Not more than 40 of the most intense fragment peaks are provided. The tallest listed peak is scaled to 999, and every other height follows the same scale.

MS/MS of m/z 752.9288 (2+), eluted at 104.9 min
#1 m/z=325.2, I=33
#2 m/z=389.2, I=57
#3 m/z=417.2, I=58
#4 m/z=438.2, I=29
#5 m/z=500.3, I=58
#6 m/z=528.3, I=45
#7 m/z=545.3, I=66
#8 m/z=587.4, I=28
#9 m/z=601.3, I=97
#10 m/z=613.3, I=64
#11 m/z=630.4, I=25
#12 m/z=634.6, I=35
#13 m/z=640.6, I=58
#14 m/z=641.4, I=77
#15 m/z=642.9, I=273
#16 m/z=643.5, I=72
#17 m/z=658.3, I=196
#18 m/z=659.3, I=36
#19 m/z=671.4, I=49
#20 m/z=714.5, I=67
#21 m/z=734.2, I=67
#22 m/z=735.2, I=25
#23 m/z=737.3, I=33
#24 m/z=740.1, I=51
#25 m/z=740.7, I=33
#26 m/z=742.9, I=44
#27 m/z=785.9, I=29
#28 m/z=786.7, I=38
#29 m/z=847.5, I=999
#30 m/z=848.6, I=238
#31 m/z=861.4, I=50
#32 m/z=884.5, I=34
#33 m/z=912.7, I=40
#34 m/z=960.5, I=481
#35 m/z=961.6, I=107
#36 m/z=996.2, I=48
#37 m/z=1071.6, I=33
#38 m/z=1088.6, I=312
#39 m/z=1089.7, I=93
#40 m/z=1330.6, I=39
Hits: {"YGPVQLPYSLLVR": 0.99}
PTMs: none
Molecular formula: C72H113N17O18
Mass error: -1.3 ppm
Bonds covered: 8 of 12
Measured neutral mass: 1503.843 Da
Ion assignments:
#1 m/z=325.2, I=33 (?)
#2 m/z=389.2, I=57 (a4)
#3 m/z=417.2, I=58 (b4)
#4 m/z=438.2, I=29 (?)
#5 m/z=500.3, I=58 (y4)
#6 m/z=528.3, I=45 (b5-NH3)
#7 m/z=545.3, I=66 (b5)
#8 m/z=587.4, I=28 (y5)
#9 m/z=601.3, I=97 (?)
#10 m/z=613.3, I=64 (?)
#11 m/z=630.4, I=25 (a6)
#12 m/z=634.6, I=35 (?)
#13 m/z=640.6, I=58 (?)
#14 m/z=641.4, I=77 (b6-NH3)
#15 m/z=642.9, I=273 (y11++)
#16 m/z=643.5, I=72 (?)
#17 m/z=658.3, I=196 (b6)
#18 m/z=659.3, I=36 (b6 M+1)
#19 m/z=671.4, I=49 (y12++)
#20 m/z=714.5, I=67 (?)
#21 m/z=734.2, I=67 (?)
#22 m/z=735.2, I=25 (?)
#23 m/z=737.3, I=33 (?)
#24 m/z=740.1, I=51 (?)
#25 m/z=740.7, I=33 (?)
#26 m/z=742.9, I=44 (?)
#27 m/z=785.9, I=29 (?)
#28 m/z=786.7, I=38 (?)
#29 m/z=847.5, I=999 (y7)
#30 m/z=848.6, I=238 (y7 M+1)
#31 m/z=861.4, I=50 (?)
#32 m/z=884.5, I=34 (?)
#33 m/z=912.7, I=40 (?)
#34 m/z=960.5, I=481 (y8)
#35 m/z=961.6, I=107 (y8 M+1)
#36 m/z=996.2, I=48 (?)
#37 m/z=1071.6, I=33 (y9-NH3)
#38 m/z=1088.6, I=312 (y9)
#39 m/z=1089.7, I=93 (y9 M+1)
#40 m/z=1330.6, I=39 (b12)

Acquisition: Taxonomy: Lathyrus oleraceus. The sample: strain: k-3358 (low responsive); material: root; treatment: non-inoculated control; time: 4 weeks growth; medium: non-sterile soil. Cleavage enzyme: trypsin. Data were collected with CID fragmentation on LTQ Orbitrap. The fragment scans are low resolution (about ±0.5 m/z).